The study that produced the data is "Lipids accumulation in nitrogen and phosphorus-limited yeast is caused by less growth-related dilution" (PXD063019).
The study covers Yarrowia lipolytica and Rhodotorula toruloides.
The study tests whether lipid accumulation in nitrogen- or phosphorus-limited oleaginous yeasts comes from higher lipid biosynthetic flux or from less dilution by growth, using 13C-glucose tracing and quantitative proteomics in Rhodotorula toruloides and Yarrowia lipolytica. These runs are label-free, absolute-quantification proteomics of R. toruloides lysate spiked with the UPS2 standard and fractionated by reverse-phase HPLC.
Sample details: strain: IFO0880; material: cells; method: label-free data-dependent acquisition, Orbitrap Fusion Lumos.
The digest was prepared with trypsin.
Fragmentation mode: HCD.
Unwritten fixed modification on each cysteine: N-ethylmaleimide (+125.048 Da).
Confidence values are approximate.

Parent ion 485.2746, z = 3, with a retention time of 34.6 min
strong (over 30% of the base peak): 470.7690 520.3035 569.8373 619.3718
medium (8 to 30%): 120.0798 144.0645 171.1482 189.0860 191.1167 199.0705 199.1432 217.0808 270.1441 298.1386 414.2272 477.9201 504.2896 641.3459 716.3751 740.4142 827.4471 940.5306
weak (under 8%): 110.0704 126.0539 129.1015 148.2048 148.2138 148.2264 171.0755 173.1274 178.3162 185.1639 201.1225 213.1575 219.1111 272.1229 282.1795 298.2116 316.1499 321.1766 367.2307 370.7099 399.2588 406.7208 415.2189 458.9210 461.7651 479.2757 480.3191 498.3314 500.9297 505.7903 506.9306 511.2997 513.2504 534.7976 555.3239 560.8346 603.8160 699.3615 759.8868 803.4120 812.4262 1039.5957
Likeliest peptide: DTVVVLSVHSNRK [confident, 99%]
Mods: none; Formula: C62H108N20O20; Error: -2.0 ppm; Bonds covered: 8 of 12; Precursor neutral mass: 1452.802 Da
Identified fragments:
569.8373 → y10²⁺
520.3035 → y9²⁺
619.3718 → y11²⁺
470.7690 → y8²⁺
298.1386 → b3-H2O
641.3459 → y5
827.4471 → y7
189.0860 → a2
414.2272 → y7²⁺
940.5306 → y8
217.0808 → b2
171.1482 → int VV-CO
199.1432 → int VV
199.0705 → b2-H2O
504.2896 → y4
740.4142 → y6
321.1766 → y5²⁺
1039.5957 → y9
316.1499 → b3
560.8346 → y10-H2O²⁺
370.7099 → y6²⁺
461.7651 → y8-H2O²⁺
110.0704 → imm H
185.1639 → int VL-CO
173.1274 → int TV-CO
298.2116 → int VVV
399.2588 → int TVVV
479.2757 → prec-H2O³⁺
201.1225 → int TV
129.1015 → y1-H2O
511.2997 → y9-H2O²⁺
415.2189 → b4
213.1575 → int VL